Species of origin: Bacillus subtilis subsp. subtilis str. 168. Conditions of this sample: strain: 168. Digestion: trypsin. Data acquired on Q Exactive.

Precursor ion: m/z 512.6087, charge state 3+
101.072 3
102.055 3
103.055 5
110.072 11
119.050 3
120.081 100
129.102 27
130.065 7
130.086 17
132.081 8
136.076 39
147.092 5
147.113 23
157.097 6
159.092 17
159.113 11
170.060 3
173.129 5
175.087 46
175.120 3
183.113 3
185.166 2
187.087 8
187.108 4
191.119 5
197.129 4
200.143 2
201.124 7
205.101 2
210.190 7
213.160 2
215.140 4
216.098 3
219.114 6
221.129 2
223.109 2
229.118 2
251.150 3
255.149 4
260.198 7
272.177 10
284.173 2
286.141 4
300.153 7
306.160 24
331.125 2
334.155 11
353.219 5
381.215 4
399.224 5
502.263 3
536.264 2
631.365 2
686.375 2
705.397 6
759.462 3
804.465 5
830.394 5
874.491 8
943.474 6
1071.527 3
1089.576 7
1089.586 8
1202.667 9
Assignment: FWLSQDKEELLK
How sure: confident, 98%
Alternatives: none close
Mods: none
Theoretical neutral mass: 1534.8031 Da
Precursor error: +0.7 ppm
Intensity explained: 50%
Bond coverage: 7 of 11
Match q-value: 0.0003
Measured neutral mass: 1534.804 Da
Residues the ladder does not order: F1-W2, S4-Q5, E8-L10
Ion assignments: 120.08 [immonium F] | 129.10 [y1-H2O+] | 306.16 [a2+] | 147.11 [y1+] | 130.09 [y1-NH3+] | 159.09 [immonium W] | 334.16 [b2+] | 1202.67 [y10+] | 874.49 [y7+] | 260.20 [y2+] | 201.12 [internal LS] | 1089.58 [y9+] | 173.13 [internal LS-CO] | 101.07 [immonium Q] | 183.11 [internal LS-H2O] | 216.10 [internal SQ] | 102.06 [immonium E] | 759.46 [y6+] | 631.37 [y5+] | 331.13 [internal SQD]